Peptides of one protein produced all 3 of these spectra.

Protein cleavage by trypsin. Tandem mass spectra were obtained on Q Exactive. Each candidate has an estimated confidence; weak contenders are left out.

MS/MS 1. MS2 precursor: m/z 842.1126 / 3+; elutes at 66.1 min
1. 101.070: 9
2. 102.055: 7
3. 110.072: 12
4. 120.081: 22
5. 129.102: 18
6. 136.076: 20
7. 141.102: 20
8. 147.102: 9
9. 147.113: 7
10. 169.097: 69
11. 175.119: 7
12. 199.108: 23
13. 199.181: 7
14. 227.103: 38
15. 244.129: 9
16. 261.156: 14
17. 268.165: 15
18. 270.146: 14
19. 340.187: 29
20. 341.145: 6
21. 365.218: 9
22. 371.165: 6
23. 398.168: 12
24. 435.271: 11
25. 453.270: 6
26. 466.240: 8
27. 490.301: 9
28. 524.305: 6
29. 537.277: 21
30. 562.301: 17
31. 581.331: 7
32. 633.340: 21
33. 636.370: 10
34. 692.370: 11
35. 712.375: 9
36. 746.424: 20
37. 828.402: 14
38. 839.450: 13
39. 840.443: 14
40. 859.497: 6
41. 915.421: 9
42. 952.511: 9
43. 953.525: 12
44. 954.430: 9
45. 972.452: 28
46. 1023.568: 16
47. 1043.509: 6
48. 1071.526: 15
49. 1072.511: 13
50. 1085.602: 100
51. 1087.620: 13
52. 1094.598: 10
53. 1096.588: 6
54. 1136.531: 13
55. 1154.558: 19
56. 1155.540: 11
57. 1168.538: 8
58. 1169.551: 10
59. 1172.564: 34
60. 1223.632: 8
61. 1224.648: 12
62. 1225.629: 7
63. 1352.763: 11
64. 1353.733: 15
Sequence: LNTHASGFSGVTPAVPEILAGMLNK
Conf.: almost certain
Alternative assignments: none in contention
Annotation: y10 at 1085.602 | int. PA at 169.097 | int. PE at 227.103 | b12 at 1172.564 | int. PEI at 340.187 | b10 at 972.452 | int. TP at 199.108 | imm. F at 120.081 | y6 at 633.340 | b5 at 537.277 | int. PA-CO at 141.102 | y7 at 746.424 | b12-H2O at 1154.558 | y1-H2O at 129.102 | y5 at 562.301 | int. PAV at 268.165 | b11 at 1071.526 | b8 at 828.402 | int. TPA at 270.146 | y2 at 261.156 | imm. H at 110.072 | y13 at 1352.763 | b12-NH3 at 1155.540 | b9 at 915.421 | int. PAVP at 365.218 | y2-NH3 at 244.129 | b4 at 466.240 | y1 at 147.113 | imm. E at 102.055 | int. PEILAG at 581.331 | y8 at 859.497 | int. PEIL at 453.270 | int. PEILA at 524.305

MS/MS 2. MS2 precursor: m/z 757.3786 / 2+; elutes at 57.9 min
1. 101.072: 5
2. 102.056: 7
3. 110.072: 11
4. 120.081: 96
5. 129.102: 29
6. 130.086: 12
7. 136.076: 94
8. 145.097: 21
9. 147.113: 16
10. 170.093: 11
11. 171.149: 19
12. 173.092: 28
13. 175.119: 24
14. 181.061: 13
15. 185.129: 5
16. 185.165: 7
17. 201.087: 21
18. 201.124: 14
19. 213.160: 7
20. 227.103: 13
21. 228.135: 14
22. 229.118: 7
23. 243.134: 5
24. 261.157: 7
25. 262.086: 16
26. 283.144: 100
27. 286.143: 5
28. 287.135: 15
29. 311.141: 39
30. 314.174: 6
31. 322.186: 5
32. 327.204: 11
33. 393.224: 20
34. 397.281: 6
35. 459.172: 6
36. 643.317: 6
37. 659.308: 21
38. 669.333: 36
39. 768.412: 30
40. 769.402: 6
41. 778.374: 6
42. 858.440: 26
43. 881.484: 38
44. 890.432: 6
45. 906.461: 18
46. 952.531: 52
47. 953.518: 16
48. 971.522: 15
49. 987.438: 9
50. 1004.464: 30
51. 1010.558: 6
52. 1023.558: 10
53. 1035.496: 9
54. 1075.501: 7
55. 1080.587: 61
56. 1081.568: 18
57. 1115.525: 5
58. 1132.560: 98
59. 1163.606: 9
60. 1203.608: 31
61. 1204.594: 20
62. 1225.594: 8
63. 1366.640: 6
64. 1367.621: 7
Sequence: TANM(+15.99)GAALVFEAFR
Conf.: almost certain
Alternative assignments: none in contention
Annotation: imm. F at 120.081 | y10 at 1080.587 | y8 at 952.531 | y7 at 881.484 | y5 at 669.333 | y6 at 768.412 | b2 at 173.092 | y1 at 175.119 | a2 at 145.097 | y3 at 393.224 | b3 at 287.135 | y9 at 1023.558 | imm. E at 102.056 | y2 at 322.186

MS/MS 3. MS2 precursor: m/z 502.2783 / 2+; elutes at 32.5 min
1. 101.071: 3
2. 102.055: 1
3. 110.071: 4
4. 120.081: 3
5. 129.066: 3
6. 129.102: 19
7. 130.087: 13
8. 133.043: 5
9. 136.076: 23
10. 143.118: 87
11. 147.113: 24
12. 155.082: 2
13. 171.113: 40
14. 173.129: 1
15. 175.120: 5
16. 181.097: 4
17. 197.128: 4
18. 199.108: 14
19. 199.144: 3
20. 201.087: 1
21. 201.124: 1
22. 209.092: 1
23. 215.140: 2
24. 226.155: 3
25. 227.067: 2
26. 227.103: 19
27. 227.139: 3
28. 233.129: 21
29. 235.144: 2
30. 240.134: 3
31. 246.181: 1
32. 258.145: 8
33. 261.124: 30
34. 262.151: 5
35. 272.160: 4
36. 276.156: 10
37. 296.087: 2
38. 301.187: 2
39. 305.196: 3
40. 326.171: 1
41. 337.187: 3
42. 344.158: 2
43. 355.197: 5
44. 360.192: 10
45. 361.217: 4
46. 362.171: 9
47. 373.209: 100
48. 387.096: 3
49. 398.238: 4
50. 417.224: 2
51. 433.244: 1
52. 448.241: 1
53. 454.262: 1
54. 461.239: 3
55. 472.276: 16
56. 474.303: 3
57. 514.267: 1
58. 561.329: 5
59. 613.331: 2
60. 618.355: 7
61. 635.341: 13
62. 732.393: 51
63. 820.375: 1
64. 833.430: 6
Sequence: GITPYVPEK
Conf.: almost certain
Alternative assignments: none in contention
Annotation: y3 at 373.209 | a2 at 143.118 | y6 at 732.393 | b2 at 171.113 | int. PY at 261.124 | y1 at 147.113 | imm. Y at 136.076 | int. PY-CO at 233.129 | int. PE at 227.103 | y1-H2O at 129.102 | y4 at 472.276 | int. TP at 199.108 | y1-NH3 at 130.087 | y5 at 635.341 | int. PYV at 360.192 | y2 at 276.156 | int. TPY at 362.171 | y2-H2O at 258.145 | y3-H2O at 355.197 | b3 at 272.160 | int. TP-H2O at 181.097 | int. VP at 197.128 | int. TPYV at 461.239 | y7++ at 417.224 | b6-H2O at 613.331 | int. IT at 215.140 | int. TPY-H2O at 344.158 | int. VPE at 326.171 | imm. E at 102.055 | b5-H2O at 514.267 | int. PE-H2O at 209.092 | y4-H2O at 454.262

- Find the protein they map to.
  Histidine ammonia-lyase (hutH, S6A4L1, Treponema pedis).

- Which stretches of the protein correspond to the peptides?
  LNTHASGFSGVTPAVPEILAGMLNK (107-131), GITPYVPEK (132-140), TANMGAALVFEAFR (220-233).

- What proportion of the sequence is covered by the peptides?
  48 of the 507 residues, or 9%.